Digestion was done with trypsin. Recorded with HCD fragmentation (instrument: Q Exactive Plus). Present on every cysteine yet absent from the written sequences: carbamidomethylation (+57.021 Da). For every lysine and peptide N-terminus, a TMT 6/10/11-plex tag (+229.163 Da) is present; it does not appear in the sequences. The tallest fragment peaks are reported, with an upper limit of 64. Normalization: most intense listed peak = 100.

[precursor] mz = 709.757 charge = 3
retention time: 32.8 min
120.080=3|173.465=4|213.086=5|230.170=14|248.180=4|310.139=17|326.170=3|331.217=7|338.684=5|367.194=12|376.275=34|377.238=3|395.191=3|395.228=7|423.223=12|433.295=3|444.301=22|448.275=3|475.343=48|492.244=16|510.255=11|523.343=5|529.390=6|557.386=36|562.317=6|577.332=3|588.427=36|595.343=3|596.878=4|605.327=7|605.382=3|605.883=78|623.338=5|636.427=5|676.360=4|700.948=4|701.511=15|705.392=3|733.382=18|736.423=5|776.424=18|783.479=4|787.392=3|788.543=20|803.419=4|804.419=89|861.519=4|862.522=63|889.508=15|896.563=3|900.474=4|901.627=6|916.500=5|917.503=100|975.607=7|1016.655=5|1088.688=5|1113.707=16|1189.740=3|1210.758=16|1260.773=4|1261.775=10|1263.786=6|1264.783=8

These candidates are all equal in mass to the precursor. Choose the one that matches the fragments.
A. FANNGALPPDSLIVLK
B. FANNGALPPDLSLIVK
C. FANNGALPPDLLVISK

B = FANNGALPPDLSLIVK. b and y ions matched to peaks: 16 for A, 18 for B and 15 for C.

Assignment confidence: 99%
Assignments:
y1 +K: 376.275
y2 +V: 475.343
y3 +I: 588.427
y4 +L: 701.511
y5 +S: 788.543
y6 +L: 901.627
y7 +D: 1016.655
y8 +P: 1113.707
y9 +P: 1210.758
y9^2+: 605.883
y13^2+: 783.479
b1 +F: 377.238
b2 +A: 448.275
b3 +N: 562.317
b4 +N: 676.360
b5 +G: 733.382
b6 +A: 804.419
b7 +L: 917.503
y9-H2O^2+: 596.878
b6-NH3: 787.392
b7-NH3: 900.474
a5: 705.392
a6: 776.424
a7: 889.508
PD internal: 213.086
PPD internal: 310.139
PDL internal: 326.170
LPPD internal: 423.223
PPDLS internal: 510.255
PPDLSL internal: 623.338
immonium F: 120.080
intact tag: 230.170